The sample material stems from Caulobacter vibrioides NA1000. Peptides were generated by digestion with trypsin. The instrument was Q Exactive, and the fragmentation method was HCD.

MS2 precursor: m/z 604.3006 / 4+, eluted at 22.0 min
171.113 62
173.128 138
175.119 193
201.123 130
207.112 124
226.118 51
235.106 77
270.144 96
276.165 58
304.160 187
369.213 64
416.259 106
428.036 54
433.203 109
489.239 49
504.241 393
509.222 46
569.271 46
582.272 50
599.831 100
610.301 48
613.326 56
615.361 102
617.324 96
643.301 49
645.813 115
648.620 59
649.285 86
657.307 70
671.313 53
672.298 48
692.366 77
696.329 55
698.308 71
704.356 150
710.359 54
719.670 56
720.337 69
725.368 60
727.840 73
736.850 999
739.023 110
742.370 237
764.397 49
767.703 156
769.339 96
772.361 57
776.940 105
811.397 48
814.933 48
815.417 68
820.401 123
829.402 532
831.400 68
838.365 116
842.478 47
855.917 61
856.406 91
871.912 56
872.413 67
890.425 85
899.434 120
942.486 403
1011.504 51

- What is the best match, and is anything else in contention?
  {"LSELDRLDPREGEEASLAEER": "near certain, 99%"}

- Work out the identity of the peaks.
  175.119	y1
304.160	y2
433.203	y3
504.241	y4
617.324	y5
704.356	y6
736.850	y13^2+
767.703	y20^3+
201.123	b2
942.486	b8
820.401	b14^2+
855.917	b15^2+
899.434	b16^2+
727.840	y13-H2O^2+
811.397	b14-H2O^2+
890.425	b16-H2O^2+
173.128	a2
569.271	PREGE internal
698.308	PREGEE internal

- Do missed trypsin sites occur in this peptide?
  2; cleavage was missed after R6 and R10.